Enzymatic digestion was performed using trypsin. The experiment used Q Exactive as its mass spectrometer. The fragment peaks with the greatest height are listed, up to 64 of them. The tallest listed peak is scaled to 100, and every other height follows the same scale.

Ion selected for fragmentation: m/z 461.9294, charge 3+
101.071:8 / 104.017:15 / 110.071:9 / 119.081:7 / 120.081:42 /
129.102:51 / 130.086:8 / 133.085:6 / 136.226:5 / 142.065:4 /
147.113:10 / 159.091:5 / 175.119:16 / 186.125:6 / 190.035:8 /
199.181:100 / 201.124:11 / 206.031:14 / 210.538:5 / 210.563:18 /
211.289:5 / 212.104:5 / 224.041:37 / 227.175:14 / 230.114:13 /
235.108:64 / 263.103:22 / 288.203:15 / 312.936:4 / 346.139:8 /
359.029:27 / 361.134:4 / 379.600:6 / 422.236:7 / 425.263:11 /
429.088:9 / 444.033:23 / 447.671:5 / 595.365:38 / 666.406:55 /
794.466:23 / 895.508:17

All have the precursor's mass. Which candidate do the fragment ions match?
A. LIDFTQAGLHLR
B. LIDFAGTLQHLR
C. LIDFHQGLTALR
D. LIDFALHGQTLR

A - LIDFTQAGLHLR.

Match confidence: confident
Marked peaks:
mz,ion
101.071,imm. Q
110.071,imm. H
120.081,imm. F
175.119,y1
199.181,a2
212.104,int. TQ-H2O
227.175,b2
230.114,int. TQ
235.108,int. DF-CO
263.103,int. DF
288.203,y2
425.263,y3
595.365,y5
666.406,y6
794.466,y7
895.508,y8